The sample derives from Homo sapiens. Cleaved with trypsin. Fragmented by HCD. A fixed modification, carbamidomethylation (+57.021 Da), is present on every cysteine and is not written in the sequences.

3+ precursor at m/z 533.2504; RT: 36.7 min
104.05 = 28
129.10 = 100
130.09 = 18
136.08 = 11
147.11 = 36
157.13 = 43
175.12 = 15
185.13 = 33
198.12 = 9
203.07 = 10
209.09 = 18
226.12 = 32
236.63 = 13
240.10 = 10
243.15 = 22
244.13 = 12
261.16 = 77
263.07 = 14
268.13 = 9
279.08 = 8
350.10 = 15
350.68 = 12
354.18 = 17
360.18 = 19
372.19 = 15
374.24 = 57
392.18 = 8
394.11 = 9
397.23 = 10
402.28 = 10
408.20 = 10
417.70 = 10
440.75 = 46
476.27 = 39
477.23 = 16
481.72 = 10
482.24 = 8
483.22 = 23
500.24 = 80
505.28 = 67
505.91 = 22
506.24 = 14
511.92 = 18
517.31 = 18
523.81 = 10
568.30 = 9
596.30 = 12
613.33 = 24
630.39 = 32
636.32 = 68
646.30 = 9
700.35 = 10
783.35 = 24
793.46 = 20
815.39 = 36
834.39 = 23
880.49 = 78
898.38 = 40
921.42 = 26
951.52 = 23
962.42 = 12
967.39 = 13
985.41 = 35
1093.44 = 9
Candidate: NKEQLSDM(ox)MMINK, probability 0.99
Modifications: oxidation on M8; Precursor error: -1.0 ppm; Protein match: Ras GTPase-activating-like protein IQGAP1 (IQGAP1, P46940); Protein's organism: Homo sapiens; Precursor neutral mass: 1596.729 Da; Order not shown by the fragments: N1-K2
Ion assignments: 104.05 [imm(M)] | 129.10 [y1-H2O] | 130.09 [y1-NH3] | 147.11 [y1] | 203.07 [internal-SD] | 226.12 [b2-NH3] | 243.15 [b2] | 244.13 [y2-NH3] | 261.16 [y2] | 279.08 [internal-M(ox)M] | 350.10 [internal-SDM(ox)] | 350.68 [b6^2] | 354.18 [b3-H2O] | 360.18 [y6-CH4SO^2] | 372.19 [b3] | 374.24 [y3] | 392.18 [y6^2] | 394.11 [internal-DM(ox)M] | 408.20 [b7^2] | 481.72 [b8^2] | 482.24 [b4-H2O] | 483.22 [b4-NH3] | 500.24 [b4] | 505.28 [y4] | 596.30 [b5-NH3] | 613.33 [b5] | 636.32 [y5] | 783.35 [y6] | 815.39 [b7] | 834.39 [y7-CH4SO] | 898.38 [y7] | 921.42 [y8-CH4SO] | 962.42 [b8] | 985.41 [y8]